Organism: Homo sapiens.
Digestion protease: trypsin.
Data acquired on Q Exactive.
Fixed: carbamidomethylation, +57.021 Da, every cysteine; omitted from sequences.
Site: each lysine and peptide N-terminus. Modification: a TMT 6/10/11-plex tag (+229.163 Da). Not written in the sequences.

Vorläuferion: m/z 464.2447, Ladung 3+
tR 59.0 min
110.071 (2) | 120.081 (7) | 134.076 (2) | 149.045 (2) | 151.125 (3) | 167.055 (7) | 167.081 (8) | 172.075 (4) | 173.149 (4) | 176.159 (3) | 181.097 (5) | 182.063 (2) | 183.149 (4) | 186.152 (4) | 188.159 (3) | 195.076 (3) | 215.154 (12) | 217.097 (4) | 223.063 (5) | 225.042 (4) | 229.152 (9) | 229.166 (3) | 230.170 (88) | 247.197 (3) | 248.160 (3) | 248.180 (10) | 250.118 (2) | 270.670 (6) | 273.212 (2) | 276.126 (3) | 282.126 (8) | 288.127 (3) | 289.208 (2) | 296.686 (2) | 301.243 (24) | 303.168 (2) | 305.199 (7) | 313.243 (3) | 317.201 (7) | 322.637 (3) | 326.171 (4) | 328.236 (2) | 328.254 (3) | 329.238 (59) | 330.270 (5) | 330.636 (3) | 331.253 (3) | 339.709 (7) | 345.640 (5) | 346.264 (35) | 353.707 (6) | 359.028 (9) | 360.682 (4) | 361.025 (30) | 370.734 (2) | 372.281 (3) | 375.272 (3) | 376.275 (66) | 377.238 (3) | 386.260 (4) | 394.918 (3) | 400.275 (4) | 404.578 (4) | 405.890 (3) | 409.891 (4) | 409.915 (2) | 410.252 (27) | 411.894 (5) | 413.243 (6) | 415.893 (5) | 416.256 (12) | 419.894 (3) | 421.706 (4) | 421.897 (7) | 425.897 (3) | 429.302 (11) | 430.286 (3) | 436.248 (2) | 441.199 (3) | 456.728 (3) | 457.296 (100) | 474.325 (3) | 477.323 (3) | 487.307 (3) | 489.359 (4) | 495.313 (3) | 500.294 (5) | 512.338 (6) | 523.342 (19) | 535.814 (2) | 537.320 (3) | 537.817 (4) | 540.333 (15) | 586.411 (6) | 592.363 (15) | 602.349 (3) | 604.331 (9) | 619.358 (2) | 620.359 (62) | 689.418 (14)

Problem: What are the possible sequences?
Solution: VQM(ox)PS(ph)FK (0.99)

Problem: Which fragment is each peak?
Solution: 120.081 = imm(F), 230.170 = intact tag, 296.686 = y3-H3PO4²⁺, 301.243 = a1, 329.238 = b1, 376.275 = y1, 429.302 = a2, 457.296 = b2, 523.342 = y2, 540.333 = b3-CH4SO, 592.363 = y3-H3PO4, 604.331 = b3, 689.418 = y4-H3PO4

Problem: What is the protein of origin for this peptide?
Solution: Protein AHNAK2 (AHNAK2, Q8IVF2), residues 1579 to 1585.